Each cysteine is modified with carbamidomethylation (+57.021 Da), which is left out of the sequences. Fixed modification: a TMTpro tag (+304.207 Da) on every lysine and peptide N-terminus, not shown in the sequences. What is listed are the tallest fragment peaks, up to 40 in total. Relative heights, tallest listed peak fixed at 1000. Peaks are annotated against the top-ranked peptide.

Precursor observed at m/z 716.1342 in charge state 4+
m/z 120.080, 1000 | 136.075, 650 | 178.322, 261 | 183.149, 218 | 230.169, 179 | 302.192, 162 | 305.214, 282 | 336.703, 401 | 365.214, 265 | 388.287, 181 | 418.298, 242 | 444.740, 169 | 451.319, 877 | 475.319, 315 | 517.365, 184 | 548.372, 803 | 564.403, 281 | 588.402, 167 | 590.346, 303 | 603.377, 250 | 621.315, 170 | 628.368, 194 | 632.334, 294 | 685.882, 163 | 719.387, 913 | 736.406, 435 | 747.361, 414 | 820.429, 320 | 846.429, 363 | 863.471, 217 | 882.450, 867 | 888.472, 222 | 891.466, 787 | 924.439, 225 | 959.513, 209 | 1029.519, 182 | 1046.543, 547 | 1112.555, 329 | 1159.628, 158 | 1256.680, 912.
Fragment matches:
y1 +K	451.319
y2 +P	548.372
y5++ +CKD	628.368
y6++ +D	685.882
y7++ +T	736.406
b1 +I	418.298
b2 +G	475.319
b3 +D	590.346
b4 +E	719.387
b5 +Y	882.450
b6 +F	1029.519
b7-H2O	1112.555
imm F	120.080
imm Y	136.075
whole tag	305.214
Proposed peptide: IGDEYFTFITDCKDPK [confident, 99%]
Chemical formula: C112[13C]21H204N22[15N]6O38S | Precursor mass error: -2.2 ppm | Backbone bonds with an ion: 11 of 15 | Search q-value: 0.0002 | Source protein: T-complex protein 1 subunit gamma (CCT3, P49368) | Protein's organism: Homo sapiens | Precursor neutral mass: 2860.508 Da

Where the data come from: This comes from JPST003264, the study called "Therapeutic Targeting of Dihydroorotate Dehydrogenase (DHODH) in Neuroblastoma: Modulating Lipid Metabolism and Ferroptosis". Material from Homo sapiens was analysed. Sample details: strain: SK-N-BE(2)C; material: cells; medium: DMEM with 10% fetal bovine serum; mixed conditions: Regorafenib vs DMSO vehicle, DHODH shRNA knockdown vs LacZ control; fraction: fraction 7. Proteins were proteolysed with trypsin. Instrument and fragmentation method: Orbitrap Fusion Lumos, HCD.